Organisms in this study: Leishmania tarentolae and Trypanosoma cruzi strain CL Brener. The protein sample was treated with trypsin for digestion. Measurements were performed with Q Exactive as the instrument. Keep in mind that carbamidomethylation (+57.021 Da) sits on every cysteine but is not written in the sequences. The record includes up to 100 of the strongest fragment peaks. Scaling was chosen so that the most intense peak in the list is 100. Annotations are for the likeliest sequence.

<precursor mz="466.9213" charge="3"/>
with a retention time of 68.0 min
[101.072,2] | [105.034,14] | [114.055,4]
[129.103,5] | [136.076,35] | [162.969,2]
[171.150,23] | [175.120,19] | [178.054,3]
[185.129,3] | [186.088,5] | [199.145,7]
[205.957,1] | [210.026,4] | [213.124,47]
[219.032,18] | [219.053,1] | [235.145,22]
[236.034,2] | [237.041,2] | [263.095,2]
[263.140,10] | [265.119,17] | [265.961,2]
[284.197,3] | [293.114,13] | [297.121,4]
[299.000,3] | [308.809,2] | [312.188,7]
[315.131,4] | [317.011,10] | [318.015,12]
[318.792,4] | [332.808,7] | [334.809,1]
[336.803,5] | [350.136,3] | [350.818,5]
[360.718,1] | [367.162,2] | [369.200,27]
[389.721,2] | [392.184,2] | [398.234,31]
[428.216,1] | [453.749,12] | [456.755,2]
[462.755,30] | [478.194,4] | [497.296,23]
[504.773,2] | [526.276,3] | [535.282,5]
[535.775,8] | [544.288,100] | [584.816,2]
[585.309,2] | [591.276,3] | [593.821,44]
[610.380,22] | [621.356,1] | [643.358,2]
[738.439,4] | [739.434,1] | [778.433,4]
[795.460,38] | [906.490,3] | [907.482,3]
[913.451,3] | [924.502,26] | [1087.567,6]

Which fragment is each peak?
y_1 175.120, y_3 369.200, y_4 497.296, y_5 610.380, y_6 738.439, y_7 795.460, y_7²⁺ 398.234, y_8 924.502, y_8²⁺ 462.755, y_10²⁺ 593.821, y_11²⁺ 643.358, b_1 114.055, b_2 213.124, y_7-NH3 778.433, y_7-NH3²⁺ 389.721, y_8-H2O 906.490, y_8-NH3 907.482, y_8-H2O²⁺ 453.749, y_10-H2O²⁺ 584.816, y_10-NH3²⁺ 585.309, a_2 185.129, a_3 284.197, int(VV-CO) 171.150, int(GQ) 186.088, int(VV) 199.145, int(VY-CO) 235.145, int(VY) 263.140, int(YE-CO) 265.119, int(YE) 293.114, int(EGQ-H2O) 297.121, int(EGQ) 315.131, int(YEG) 350.136, int(VYE) 392.184, int(EGQL) 428.216, int(YEGQ) 478.194, immonium Q 101.072, immonium Y 136.076

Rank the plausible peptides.
[Acetyl]-AVVYEGQLKGHR (confident)

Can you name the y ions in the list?
y1, y3, y4, y5, y6, y7, y8, y10 and y11.

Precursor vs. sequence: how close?
The calculated m/z is 466.9211, so the error is +0.4 ppm.

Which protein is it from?
Activated protein kinase C receptor homolog (Tc00.1047053511211.120, Q4DTN2, Trypanosoma cruzi), residues 2 to 13.